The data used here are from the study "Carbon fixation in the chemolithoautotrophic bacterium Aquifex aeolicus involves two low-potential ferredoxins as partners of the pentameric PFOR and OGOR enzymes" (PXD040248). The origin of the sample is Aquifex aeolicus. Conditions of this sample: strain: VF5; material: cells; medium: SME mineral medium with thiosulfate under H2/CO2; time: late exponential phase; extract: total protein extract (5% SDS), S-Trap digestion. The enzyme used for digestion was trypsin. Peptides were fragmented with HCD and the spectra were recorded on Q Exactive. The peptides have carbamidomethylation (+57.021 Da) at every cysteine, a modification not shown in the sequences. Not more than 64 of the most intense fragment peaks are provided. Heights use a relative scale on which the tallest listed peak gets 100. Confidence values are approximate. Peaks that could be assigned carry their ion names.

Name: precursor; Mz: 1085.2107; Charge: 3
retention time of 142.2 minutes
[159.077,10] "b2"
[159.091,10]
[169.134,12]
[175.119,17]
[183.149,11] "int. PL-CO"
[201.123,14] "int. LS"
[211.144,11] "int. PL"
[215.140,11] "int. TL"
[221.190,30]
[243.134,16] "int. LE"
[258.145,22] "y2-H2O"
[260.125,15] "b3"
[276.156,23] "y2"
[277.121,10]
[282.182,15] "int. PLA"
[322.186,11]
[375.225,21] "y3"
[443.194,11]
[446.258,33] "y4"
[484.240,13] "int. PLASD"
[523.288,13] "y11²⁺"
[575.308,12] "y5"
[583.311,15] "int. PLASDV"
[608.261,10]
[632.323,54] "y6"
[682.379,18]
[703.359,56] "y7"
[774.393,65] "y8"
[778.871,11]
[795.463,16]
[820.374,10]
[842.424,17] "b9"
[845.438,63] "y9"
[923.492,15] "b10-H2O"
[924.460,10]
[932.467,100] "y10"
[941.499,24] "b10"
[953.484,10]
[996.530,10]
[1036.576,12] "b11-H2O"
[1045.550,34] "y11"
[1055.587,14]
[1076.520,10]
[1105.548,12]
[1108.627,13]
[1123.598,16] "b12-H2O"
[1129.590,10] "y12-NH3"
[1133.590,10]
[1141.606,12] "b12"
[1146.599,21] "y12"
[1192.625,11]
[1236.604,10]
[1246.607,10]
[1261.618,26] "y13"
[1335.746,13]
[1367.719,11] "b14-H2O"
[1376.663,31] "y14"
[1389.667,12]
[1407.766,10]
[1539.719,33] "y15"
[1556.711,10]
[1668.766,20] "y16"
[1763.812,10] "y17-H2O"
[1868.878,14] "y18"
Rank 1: SATPLASDVVLSMISLEYDDTLSAAAGEAVEK
Reliability: 99%
Mods: none | Formula: C140H229N33O53S | Calculated monoisotopic mass: 3252.5959 Da | Bond coverage: 21 of 31 | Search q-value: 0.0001 | Organism: Aquifex aeolicus | Neutral mass: 3252.610 Da | Residues the ladder does not order: S1-A2, P4-V9, L11-S12, M13-I14, S15-L16, E31-K32